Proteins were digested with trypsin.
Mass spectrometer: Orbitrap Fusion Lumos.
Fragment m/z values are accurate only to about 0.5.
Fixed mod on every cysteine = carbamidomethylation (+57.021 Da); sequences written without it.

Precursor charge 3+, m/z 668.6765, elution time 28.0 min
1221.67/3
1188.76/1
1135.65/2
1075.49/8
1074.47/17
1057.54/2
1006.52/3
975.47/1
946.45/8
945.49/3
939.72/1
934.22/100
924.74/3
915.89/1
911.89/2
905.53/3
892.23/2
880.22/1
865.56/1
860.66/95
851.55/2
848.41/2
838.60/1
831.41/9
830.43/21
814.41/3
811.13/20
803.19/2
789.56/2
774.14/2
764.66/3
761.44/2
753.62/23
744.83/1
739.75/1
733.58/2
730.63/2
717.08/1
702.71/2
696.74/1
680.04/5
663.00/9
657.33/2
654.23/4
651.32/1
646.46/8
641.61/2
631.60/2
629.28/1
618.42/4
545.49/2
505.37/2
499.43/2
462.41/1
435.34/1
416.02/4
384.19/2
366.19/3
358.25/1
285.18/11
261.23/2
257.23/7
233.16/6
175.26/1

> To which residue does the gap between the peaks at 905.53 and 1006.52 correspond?
They sit 100.99 apart, and that matches threonine (T) (residue mass 101.05).

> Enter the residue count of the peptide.
Residues: 18.

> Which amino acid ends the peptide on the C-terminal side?
Arginine, symbol R.

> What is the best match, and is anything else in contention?
HFVDTIRETGSDTSVIAR [near certain, 99%]

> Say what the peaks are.
257.23 is a2, 285.18 is b2, 366.19 is b3-H2O, 499.43 is b4, 646.46 is y6, 663.00 is prec-H2O+++, 680.04 is b12++, 753.62 is y14++, 774.14 is b14++, 811.13 is y15++, 814.41 is b15-H2O++, 830.43 is y8-H2O, 831.41 is y8-H2O isotope, 860.66 is y16++, 905.53 is y9, 934.22 is y17++, 1006.52 is y10, 1135.65 is y11

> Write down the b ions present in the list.
b2, b4, b12 and b14.

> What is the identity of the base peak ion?
The ion observed at m/z 934.22 is y17++. It represents the last 17 residues (FVDTIRETGSDTSVIAR), charge 2+.

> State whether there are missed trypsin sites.
The chain stayed uncut after R7, which makes 1.

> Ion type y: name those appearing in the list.
y6, y9, y10, y11, y14, y15, y16 and y17.